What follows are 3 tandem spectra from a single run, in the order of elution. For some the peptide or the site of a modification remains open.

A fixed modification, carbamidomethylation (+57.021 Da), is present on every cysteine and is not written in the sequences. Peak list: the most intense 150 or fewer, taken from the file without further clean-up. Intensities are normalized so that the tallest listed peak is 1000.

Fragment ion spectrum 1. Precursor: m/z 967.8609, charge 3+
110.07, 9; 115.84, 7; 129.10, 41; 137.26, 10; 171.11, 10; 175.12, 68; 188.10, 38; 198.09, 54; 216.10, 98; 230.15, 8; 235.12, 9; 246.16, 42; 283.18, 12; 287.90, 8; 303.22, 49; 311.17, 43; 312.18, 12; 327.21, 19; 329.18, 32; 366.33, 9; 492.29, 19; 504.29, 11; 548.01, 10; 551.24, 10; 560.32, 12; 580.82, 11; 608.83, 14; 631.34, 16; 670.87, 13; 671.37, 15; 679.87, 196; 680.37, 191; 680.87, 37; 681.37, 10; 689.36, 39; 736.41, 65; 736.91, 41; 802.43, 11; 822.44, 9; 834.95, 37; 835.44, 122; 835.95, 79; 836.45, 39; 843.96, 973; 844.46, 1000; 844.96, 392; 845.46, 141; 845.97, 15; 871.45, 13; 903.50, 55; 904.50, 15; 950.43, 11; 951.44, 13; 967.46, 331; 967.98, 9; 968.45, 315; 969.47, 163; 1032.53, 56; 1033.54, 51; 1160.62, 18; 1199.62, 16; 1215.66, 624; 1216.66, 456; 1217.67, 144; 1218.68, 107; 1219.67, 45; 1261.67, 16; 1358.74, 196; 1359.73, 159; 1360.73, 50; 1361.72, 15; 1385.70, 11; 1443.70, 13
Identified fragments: 175.12 -> y1; 188.10 -> internal NT-CO; 198.09 -> internal NT-H2O; 216.10 -> internal NT; 230.15 -> internal KT; 303.22 -> y2; 311.17 -> internal NTL-H2O; 312.18 -> internal NTL-H2O isotope; 327.21 -> internal PTK; 329.18 -> internal NTL; 560.32 -> y4; 580.82 -> y9++; 631.34 -> y10++; 670.87 -> y11-H2O++; 671.37 -> y11-H2O++ isotope; 679.87 -> y11++; 680.37 -> y11++ isotope; 680.87 -> y11++ 2nd isotope; 681.37 -> y11++ 3rd isotope; 689.36 -> y5; 736.41 -> y12++; 736.91 -> y12++ isotope; 834.95 -> y14-H2O++; 835.44 -> y14-NH3++; 835.95 -> y14-NH3++ isotope; 836.45 -> y14-NH3++ 2nd isotope; 843.96 -> y14++; 844.46 -> y14++ isotope; 844.96 -> y14++ 2nd isotope; 845.46 -> y14++ 3rd isotope; 903.50 -> y7; 904.50 -> y7 isotope; 1032.53 -> y8; 1033.54 -> y8 isotope; 1160.62 -> y9; 1261.67 -> y10; 1358.74 -> y11; 1359.73 -> y11 isotope; 1360.73 -> y11 2nd isotope; 1361.72 -> y11 3rd isotope
Possible peptides:
- KLKKTETQEKNTLPTKETIEQEKR at M+1, 0.50
- KLKKTETQ[+0.9840]EKNTLPTKETIEQEKR, 0.25
- KLKKTETQEKN[+0.9840]TLPTKETIEQEKR, 0.15
Taxon: Homo sapiens

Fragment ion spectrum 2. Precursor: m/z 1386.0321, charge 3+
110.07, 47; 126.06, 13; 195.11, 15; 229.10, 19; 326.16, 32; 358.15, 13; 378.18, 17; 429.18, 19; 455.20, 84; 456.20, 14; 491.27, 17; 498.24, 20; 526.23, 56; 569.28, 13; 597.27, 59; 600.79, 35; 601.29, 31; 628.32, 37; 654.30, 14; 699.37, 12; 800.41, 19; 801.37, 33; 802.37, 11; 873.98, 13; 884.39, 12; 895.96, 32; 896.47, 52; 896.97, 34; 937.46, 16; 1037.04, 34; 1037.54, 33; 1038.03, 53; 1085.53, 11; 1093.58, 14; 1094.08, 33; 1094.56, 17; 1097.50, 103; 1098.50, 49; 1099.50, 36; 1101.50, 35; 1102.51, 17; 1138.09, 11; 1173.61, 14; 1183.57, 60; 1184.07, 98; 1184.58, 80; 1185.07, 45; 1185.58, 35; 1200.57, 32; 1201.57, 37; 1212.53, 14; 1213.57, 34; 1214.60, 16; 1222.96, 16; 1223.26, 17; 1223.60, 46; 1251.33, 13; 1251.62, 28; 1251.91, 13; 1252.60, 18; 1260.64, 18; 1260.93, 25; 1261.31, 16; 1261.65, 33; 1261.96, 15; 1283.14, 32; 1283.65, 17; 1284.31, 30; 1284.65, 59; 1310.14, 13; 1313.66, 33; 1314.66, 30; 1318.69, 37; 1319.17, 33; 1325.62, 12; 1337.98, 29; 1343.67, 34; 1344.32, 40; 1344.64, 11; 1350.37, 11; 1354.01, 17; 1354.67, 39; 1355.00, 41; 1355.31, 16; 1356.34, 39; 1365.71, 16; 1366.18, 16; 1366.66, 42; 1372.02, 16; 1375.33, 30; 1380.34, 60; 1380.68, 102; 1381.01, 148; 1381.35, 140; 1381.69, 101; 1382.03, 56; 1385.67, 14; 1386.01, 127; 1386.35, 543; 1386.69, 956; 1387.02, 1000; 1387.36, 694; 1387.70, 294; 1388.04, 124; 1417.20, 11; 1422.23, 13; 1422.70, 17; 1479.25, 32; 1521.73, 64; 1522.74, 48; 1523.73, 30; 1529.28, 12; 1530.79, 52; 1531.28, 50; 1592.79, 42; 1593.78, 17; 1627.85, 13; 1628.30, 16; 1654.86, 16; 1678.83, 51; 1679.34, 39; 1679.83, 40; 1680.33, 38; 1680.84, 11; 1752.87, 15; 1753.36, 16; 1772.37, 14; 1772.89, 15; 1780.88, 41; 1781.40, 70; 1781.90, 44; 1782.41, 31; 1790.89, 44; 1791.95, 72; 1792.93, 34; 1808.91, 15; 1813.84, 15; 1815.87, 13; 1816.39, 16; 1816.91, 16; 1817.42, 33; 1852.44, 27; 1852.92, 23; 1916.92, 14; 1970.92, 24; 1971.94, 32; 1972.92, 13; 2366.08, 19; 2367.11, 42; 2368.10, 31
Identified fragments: 110.07 -> imm. H; 195.11 -> b2; 229.10 -> internal PM; 326.16 -> b3; 358.15 -> internal PME; 378.18 -> y3; 429.18 -> internal PMEA; 455.20 -> b4; 456.20 -> b4 isotope; 491.27 -> y4; 498.24 -> a5; 526.23 -> b5; 569.28 -> a6; 597.27 -> b6; 628.32 -> y5; 654.30 -> b7; 699.37 -> y6; 800.41 -> y7; 801.37 -> b8; 802.37 -> b8 isotope; 884.39 -> b9-H2O; 895.96 -> b17++; 896.47 -> b17++ isotope; 896.97 -> b17++ 2nd isotope; 937.46 -> y8; 1037.04 -> b20++; 1093.58 -> b21++; 1094.08 -> b21++ isotope; 1097.50 -> y9; 1098.50 -> y9 isotope; 1099.50 -> y9 2nd isotope; 1101.50 -> b11; 1102.51 -> b11 isotope; 1183.57 -> y22++; 1184.07 -> y22++ isotope; 1184.58 -> y22++ 2nd isotope; 1200.57 -> b12; 1201.57 -> b12 isotope; 1212.53 -> y10; 1313.66 -> b13; 1314.66 -> b13 isotope; 1325.62 -> y11; 1380.34 -> precursor-NH3+++; 1380.68 -> precursor-NH3+++ isotope; 1381.01 -> precursor-NH3+++ 2nd isotope; 1381.35 -> precursor-NH3+++ 3rd isotope; 1422.23 -> y26++; 1521.73 -> y13; 1522.74 -> y13 isotope; 1592.79 -> y14; 1627.85 -> y30++; 1678.83 -> b32++; 1679.34 -> b32++ isotope; 1679.83 -> b32++ 2nd isotope; 1680.33 -> b32++ 3rd isotope; 1790.89 -> b17; 1916.92 -> b37-NH3++; 1970.92 -> y18
Possible peptides:
- PPMEAAGFTAQVIILNHPGQISAGYAPVLDCHTAHIACK, 0.99
Elemental formula: C184H287N51O53S3
Error: +6.1 ppm
Taxon: Homo sapiens

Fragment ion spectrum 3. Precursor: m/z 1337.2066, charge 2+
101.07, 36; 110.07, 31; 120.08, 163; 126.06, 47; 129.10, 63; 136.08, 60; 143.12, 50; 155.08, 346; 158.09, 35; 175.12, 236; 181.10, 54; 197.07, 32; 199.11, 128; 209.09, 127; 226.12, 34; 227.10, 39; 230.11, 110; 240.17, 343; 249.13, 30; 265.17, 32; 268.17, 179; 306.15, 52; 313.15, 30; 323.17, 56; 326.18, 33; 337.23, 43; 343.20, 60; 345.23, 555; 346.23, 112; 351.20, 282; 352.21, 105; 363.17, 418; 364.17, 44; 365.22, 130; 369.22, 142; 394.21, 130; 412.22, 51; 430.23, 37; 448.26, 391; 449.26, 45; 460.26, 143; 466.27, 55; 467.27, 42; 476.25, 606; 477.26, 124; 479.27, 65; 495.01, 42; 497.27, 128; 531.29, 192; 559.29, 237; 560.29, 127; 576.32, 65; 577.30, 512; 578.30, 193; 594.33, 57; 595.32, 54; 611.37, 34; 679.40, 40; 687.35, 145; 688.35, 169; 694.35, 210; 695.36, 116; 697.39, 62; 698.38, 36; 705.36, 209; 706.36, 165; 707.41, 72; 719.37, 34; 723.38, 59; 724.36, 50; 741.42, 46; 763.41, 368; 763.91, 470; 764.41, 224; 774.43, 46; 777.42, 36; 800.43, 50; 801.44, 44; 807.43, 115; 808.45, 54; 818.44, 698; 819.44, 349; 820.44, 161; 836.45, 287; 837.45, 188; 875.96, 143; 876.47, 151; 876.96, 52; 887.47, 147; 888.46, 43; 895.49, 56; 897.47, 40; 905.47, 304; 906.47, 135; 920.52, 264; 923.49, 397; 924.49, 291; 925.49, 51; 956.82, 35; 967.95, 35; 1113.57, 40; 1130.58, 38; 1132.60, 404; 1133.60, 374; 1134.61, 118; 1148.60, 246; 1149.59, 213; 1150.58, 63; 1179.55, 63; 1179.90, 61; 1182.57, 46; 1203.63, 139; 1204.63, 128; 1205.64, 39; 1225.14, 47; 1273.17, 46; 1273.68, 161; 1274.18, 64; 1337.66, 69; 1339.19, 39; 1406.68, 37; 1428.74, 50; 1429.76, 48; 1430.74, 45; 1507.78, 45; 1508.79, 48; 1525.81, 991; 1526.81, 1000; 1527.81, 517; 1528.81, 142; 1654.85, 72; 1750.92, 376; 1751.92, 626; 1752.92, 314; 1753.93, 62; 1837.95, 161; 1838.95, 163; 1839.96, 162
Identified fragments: 101.07 -> imm. Q; 136.08 -> imm. Y; 155.08 -> internal PG; 158.09 -> y1-NH3; 175.12 -> y1; 199.11 -> a2; 209.09 -> b2-H2O; 226.12 -> internal PQ; 227.10 -> b2; 230.11 -> internal TQ; 268.17 -> internal PGL; 306.15 -> b3-H2O; 313.15 -> internal SPGA; 323.17 -> internal PPQ; 343.20 -> internal LTQ; 345.23 -> y3; 346.23 -> y3 isotope; 363.17 -> b4-H2O; 364.17 -> b4-H2O isotope; 365.22 -> internal PPGL; 369.22 -> internal PGLT; 394.21 -> internal APPQ; 430.23 -> internal TQLS; 460.26 -> y4; 476.25 -> b5-H2O; 477.26 -> b5-H2O isotope; 497.27 -> internal PGLTQ; 531.29 -> y5; 577.30 -> b6-H2O; 578.30 -> b6-H2O isotope; 594.33 -> internal PPGLTQ; 595.32 -> b6; 694.35 -> y6; 695.36 -> y6 isotope; 705.36 -> b7-H2O; 706.36 -> b7-H2O isotope; 723.38 -> b7; 763.41 -> y14++; 763.91 -> y14++ isotope; 764.41 -> y14++ 2nd isotope; 807.43 -> y7; 818.44 -> b8-H2O; 819.44 -> b8-H2O isotope; 820.44 -> b8-H2O 2nd isotope; 836.45 -> b8; 837.45 -> b8 isotope; 875.96 -> y17++; 876.47 -> y17++ isotope; 895.49 -> a9; 905.47 -> b9-H2O; 906.47 -> b9-H2O isotope; 920.52 -> y8; 923.49 -> b9; 924.49 -> b9 isotope; 925.49 -> b9 2nd isotope; 1130.58 -> b12-H2O; 1132.60 -> y10; 1133.60 -> y10 isotope; 1134.61 -> y10 2nd isotope; 1148.60 -> b12; 1203.63 -> y11; 1204.63 -> y11 isotope; 1205.64 -> y11 2nd isotope; 1428.74 -> y13; 1507.78 -> y14-H2O; 1508.79 -> y14-NH3; 1525.81 -> y14; 1526.81 -> y14 isotope; 1527.81 -> y14 2nd isotope; 1528.81 -> y14 3rd isotope; 1750.92 -> y17; 1751.92 -> y17 isotope; 1752.92 -> y17 2nd isotope; 1753.93 -> y17 3rd isotope; 1837.95 -> y18; 1838.95 -> y18 isotope; 1839.96 -> y18 2nd isotope
Possible peptides:
- EPPGLTQLSPGAPPQAPDLLYADGLR, 0.99
Elemental formula: C120H189N31O38
Error: +6.6 ppm
Taxon: Homo sapiens

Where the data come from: The sample originates from Homo sapiens. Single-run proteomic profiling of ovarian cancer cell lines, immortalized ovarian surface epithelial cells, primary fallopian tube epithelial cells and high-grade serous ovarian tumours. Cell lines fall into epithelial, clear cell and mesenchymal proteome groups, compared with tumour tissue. Sample details: material: cell line; strain: IOSE397. Method used for fragmentation: HCD.